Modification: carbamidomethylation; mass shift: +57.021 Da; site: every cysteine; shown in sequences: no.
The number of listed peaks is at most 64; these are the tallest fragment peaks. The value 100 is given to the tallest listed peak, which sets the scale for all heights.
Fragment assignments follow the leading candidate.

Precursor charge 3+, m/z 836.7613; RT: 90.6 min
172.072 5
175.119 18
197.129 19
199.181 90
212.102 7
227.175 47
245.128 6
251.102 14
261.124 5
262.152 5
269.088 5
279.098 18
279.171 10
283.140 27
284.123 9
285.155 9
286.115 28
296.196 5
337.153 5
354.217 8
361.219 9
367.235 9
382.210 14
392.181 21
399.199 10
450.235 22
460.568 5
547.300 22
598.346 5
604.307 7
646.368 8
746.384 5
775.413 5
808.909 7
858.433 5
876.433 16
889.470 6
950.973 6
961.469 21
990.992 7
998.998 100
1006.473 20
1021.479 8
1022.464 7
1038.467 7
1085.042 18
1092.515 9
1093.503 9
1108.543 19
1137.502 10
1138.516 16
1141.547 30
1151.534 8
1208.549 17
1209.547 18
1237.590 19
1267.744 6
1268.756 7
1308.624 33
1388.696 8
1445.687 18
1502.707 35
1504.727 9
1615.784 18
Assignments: 998.998: y18^2+, 199.181: a2, 227.175: b2, 1502.707: y13, 1308.624: y11, 1141.547: y21^2+, 286.115: NGN internal, 283.140: PGQ internal, 547.300: y4, 961.469: y8, 1108.543: y9, 1237.590: y10, 175.119: y1, 1615.784: y14, 1445.687: y12, 382.210: PGQV internal, 399.199: LNGN internal, 361.219: y3, 285.155: LNG internal, 646.368: y5, 212.102: NP internal, 245.128: y2-NH3, 858.433: b17-H2O^2+, 262.152: y2, 775.413: y6, 172.072: NG internal
Best hit: ILNGNPGQVLGHAEFGEEVWVSR
Estimated probability: 0.99
Chemical formula: C112H170N32O34 | Monoisotopic mass: 2507.2557 Da | Precursor error: +2.5 ppm | Explained intensity: 61% | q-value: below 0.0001 | Source protein: tRNA pseudouridine synthase B (truB, A1B5U1)

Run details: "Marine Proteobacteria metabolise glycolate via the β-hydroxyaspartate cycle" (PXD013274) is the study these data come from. The biological source of the sample is Paracoccus denitrificans PD1222. The sample: strain: PD1222; material: cells; time: mid-exponential phase; extract: SDS lysate, tryptic peptides (SP3). Proteins were digested with trypsin. The data come from Q Exactive.